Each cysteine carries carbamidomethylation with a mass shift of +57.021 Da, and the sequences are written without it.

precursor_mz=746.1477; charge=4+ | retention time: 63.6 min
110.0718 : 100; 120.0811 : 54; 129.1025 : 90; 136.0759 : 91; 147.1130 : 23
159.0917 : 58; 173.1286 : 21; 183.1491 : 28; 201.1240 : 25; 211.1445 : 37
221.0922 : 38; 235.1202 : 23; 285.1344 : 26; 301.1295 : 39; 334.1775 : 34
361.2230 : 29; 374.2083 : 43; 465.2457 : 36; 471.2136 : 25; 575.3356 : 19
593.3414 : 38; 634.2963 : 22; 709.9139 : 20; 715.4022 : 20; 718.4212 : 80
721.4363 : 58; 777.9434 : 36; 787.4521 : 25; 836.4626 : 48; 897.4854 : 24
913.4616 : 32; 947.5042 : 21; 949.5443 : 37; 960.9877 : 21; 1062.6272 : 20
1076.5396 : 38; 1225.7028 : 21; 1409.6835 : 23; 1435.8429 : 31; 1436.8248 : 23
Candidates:
  YGLYHSLLEWFHPLYLLDKKNGFK | secure
Calculated monoisotopic mass: 2980.5640 Da
Share of listed intensity explained: 90%
Bonds covered: 15 of 23
Protein match: Tissue alpha-L-fucosidase (FUCA1, P04066)
Neutral mass: 2980.562 Da
Order not shown by the fragments: Y1-G2, Y4-H5, S6-L8, W10-F11, P13-L14, N21-F23
Explained peaks: {"110.0718": "immonium H", "136.0759": "immonium Y", "129.1025": "y1-H2O", "718.4212": "y12^2", "159.0917": "immonium W", "721.4363": "y6", "120.0811": "immonium F", "836.4626": "y7", "374.2083": "PLY internal", "301.1295": "YH internal", "1076.5396": "b9", "593.3414": "y5", "221.0922": "b2", "211.1445": "PL internal", "949.5443": "y8", "465.2457": "y4", "777.9434": "y13-H2O^2", "334.1775": "b3", "1435.8429": "y12", "361.2230": "y6^2", "183.1491": "PL-CO internal", "285.1344": "FH internal", "471.2136": "WFH internal", "201.1240": "SL internal", "1409.6835": "b11", "235.1202": "HP internal", "147.1130": "y1", "634.2963": "b5", "1225.7028": "y10", "173.1286": "SL-CO internal", "947.5042": "b8", "1062.6272": "y9", "709.9139": "y12-NH3^2", "715.4022": "PLYLLD internal"}

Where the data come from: Sampled organism(s): Homo sapiens. The enzyme used for digestion was trypsin. Fragmentation | HCD.